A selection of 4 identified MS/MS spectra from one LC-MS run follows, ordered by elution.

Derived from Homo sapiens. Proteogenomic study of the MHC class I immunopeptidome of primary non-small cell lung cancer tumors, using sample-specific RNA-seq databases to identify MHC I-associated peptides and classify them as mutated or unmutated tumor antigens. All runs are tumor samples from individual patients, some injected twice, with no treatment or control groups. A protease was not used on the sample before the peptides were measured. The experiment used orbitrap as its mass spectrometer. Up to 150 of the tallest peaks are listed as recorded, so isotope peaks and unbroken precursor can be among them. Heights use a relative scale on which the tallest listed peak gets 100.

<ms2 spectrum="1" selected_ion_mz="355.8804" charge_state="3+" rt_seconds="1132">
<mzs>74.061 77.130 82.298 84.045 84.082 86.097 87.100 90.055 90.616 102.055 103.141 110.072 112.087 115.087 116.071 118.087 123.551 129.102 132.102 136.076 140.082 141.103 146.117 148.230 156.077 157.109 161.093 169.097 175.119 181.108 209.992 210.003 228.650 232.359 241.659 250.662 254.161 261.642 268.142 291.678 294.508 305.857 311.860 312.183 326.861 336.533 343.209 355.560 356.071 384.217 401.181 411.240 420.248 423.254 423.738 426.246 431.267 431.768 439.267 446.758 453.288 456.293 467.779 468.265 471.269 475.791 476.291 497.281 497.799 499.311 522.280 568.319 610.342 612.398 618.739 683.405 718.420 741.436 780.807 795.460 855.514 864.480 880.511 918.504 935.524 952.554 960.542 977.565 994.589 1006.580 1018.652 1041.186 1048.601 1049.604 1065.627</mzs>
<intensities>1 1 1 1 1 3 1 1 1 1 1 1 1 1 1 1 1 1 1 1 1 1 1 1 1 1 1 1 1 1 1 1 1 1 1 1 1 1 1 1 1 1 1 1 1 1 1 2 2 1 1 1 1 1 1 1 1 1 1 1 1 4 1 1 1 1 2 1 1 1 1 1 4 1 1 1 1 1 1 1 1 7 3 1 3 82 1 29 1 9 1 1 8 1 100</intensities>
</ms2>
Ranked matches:
* APRERPARL [good]
Intensity explained: 52%
Labelled peaks: precursor+ 1065.627, y8-NH3+ 977.565, b5+ 610.342, y4+ 456.293, L/I immonium 86.097, y7-NH3+ 880.511, y5+ 612.398, y8+ 994.589, y6+ 741.436, y1+ 132.102, y4++ 228.650, a2+ 141.103, b8++ 467.779, y8++ 497.799, R-NH3 immonium 112.087, y4-NH3+ 439.267, L/I immonium 13C 87.100, b2+ 169.097, E immonium 102.055, E-H2O immonium 84.045

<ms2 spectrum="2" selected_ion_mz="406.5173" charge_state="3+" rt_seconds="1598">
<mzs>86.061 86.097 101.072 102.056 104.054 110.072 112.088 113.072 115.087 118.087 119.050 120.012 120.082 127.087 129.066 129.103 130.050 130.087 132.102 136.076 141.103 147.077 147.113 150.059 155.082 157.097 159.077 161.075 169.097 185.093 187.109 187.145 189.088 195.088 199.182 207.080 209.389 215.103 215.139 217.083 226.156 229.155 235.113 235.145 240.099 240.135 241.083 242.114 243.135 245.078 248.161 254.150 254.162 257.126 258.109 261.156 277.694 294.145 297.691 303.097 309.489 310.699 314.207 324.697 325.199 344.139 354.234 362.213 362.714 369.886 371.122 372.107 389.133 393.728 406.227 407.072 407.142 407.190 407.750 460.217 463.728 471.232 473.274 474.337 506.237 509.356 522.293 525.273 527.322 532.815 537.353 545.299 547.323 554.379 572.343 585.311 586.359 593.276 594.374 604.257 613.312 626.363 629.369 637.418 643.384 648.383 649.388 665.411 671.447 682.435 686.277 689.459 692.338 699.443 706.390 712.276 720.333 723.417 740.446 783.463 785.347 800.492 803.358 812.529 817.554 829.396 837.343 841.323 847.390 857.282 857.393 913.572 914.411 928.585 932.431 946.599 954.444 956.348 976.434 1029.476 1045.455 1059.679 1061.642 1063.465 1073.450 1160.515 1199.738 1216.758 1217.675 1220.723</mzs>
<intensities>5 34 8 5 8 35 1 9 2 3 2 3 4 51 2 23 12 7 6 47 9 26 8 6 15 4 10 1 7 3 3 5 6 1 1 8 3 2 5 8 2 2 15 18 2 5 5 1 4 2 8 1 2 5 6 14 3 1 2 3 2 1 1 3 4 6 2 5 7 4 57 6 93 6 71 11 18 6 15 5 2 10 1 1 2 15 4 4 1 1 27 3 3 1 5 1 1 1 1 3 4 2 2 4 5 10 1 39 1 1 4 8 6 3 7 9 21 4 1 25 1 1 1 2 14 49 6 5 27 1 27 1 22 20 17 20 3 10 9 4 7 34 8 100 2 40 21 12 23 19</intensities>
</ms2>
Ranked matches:
* GPSESRPYHGM [firm]
Intensity explained: 24%
Labelled peaks: y9+ 1063.465, a2+ 127.087, Y immonium 136.076, y10+ 1160.515, H immonium 110.072, y7+ 847.390, b2+ 155.082, y8+ 976.434, y2+ 207.080, M immonium 104.054, y9-H2O+ 1045.455, y1+ 150.059, y3+ 344.139, E immonium 102.056, internal SESR 460.217, y5+ 604.257, b9++ 506.237, b3+ 242.114, R-NH3 immonium 112.088
Probably co-isolated: GTIEKSKLITK/3 at m/z 406.59, with y1+ 147.113, b2+ 159.077, y2+ 248.161, y6+ 689.459, y7+ 817.554, y8+ 946.599, y9+ 1059.679

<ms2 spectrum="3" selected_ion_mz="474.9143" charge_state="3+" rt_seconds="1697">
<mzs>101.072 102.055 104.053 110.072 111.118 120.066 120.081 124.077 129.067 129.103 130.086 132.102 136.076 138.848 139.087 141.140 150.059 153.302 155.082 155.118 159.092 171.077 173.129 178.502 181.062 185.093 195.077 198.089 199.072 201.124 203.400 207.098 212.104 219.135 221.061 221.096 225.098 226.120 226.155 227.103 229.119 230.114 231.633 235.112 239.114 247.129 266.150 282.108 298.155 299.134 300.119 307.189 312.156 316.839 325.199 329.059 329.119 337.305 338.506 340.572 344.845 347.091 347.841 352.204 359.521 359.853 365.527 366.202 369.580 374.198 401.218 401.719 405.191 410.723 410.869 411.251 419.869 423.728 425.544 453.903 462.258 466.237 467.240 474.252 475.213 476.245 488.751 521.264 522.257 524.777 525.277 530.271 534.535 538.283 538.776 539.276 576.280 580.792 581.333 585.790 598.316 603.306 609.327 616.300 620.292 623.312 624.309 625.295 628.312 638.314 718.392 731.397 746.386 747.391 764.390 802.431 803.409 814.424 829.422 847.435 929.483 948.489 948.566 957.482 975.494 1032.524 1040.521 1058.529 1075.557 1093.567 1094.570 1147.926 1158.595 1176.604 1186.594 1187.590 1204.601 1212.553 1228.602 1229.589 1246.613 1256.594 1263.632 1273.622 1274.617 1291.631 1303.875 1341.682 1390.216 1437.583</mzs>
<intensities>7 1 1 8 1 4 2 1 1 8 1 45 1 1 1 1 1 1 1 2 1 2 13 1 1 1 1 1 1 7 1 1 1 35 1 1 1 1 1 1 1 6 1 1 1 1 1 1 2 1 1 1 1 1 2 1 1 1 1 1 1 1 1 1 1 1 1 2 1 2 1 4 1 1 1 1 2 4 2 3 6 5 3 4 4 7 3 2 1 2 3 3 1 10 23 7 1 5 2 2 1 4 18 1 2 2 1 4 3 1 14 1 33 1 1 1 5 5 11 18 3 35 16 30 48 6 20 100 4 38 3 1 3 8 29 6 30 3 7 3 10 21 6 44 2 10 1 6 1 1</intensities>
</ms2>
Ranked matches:
* APRHFHTQTQSL [firm]
Intensity explained: 62%
Labelled peaks: b9-H2O+ 1058.529, b8+ 975.494, y1+ 132.102, b11-H2O+ 1273.622, y2+ 219.135, b6+ 746.386, b10+ 1204.601, b8-H2O+ 957.482, b10-H2O+ 1186.594, b9++ 538.776, b7+ 847.435, b5+ 609.327, a6+ 718.392, b7-H2O+ 829.422, b11+ 1291.631, a10+ 1176.604, H immonium 110.072, b9++ 13C 539.276, y2-H2O+ 201.124, Q immonium 101.072, a11+ 1263.632, b4+ 462.258, internal TQ 230.114, b10-H2O+ 13C 1187.590, b11-H2O+ 13C 1274.617, a5+ 581.333, b3+ 325.199, F immonium 120.081, internal TQ-H2O 212.104, b6+ 13C 747.391, b4++ 231.633, b3-H2O+ 307.189, internal HT 239.114

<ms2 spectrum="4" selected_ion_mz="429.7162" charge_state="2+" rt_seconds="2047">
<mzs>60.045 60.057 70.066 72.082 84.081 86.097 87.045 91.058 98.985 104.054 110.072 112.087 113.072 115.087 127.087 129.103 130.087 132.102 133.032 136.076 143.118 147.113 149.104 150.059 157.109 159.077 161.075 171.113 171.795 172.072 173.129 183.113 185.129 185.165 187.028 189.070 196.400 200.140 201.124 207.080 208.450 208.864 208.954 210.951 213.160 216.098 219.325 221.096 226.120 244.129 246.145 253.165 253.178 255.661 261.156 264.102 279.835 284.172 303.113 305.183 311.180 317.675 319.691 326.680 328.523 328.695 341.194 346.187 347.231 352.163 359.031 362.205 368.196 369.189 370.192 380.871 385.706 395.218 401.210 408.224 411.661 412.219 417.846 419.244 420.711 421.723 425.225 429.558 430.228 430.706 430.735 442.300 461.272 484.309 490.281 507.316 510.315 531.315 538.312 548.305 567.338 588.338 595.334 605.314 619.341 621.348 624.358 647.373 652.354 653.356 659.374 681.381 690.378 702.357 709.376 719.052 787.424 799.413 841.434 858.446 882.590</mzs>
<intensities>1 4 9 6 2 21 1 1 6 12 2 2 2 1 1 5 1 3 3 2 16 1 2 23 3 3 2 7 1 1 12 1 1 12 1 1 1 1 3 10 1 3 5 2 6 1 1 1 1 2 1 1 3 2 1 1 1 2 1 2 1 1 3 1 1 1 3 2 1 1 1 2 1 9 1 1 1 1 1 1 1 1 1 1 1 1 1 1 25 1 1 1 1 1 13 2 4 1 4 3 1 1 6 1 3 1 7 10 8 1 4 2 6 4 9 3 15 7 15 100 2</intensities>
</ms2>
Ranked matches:
* GPRGGLGGGM [firm]
Intensity explained: 25%
Labelled peaks: y1+ 150.059, L/I immonium 86.097, M immonium 104.054, y2+ 207.080, P immonium 70.066, b9+ 709.376, b8+ 652.354, a8+ 624.358, b7+ 595.334, b6+ 538.312, a6+ 510.315, b9-H2O++ 346.187, a9+ 681.381, R-NH3 immonium 112.087, precursor-H2O++ 420.711, b3+ 311.180, y4-H2O+ 303.113, y3+ 264.102, a7+ 567.338, a2+ 127.087, b5+ 425.225, b8-H2O++ 317.675, b8++ 326.680, y2-H2O+ 189.070, b8+ 13C 653.356, internal GGG 172.072, y9++ 401.210